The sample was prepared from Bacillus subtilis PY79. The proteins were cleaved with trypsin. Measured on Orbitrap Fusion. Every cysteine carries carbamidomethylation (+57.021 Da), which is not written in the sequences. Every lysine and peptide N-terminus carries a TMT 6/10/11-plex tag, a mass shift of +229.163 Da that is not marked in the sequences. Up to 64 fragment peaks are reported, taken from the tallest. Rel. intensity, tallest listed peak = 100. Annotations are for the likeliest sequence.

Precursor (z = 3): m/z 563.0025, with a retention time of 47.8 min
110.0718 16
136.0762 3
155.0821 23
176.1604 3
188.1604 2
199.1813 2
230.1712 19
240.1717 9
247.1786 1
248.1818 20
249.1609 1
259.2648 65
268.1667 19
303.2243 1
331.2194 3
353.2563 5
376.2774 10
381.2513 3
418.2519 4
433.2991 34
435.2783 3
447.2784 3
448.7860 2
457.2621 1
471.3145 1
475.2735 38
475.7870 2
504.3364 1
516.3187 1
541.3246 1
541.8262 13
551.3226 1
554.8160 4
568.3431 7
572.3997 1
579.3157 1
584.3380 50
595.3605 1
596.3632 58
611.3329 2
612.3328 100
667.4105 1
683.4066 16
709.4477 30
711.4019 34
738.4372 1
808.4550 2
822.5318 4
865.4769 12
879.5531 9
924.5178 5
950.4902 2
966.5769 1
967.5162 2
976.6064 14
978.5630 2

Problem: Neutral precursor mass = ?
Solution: Neutral mass = 3 × (m/z − 1.00728) = 1685.986 Da.

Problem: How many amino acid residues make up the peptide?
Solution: Residues: 12.

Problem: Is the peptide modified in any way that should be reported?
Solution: None to report.

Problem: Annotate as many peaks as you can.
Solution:
110.0718,imm. H
136.0762,imm. Y
155.0821,internal PG
230.1712,cleaved tag
268.1667,internal PGI
303.2243,a1
331.2194,b1
376.2774,y1
381.2513,internal PGII
418.2519,b2
433.2991,y2
447.2784,a3
457.2621,b3-H2O
475.2735,b3
584.3380,a4
596.3632,y3
612.3328,b4
683.4066,a5
709.4477,y4
711.4019,b5
808.4550,b6
822.5318,y5
865.4769,b7
879.5531,y6
976.6064,y7
978.5630,b8

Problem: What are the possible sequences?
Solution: TSGHVPGIIYGK, probability 0.99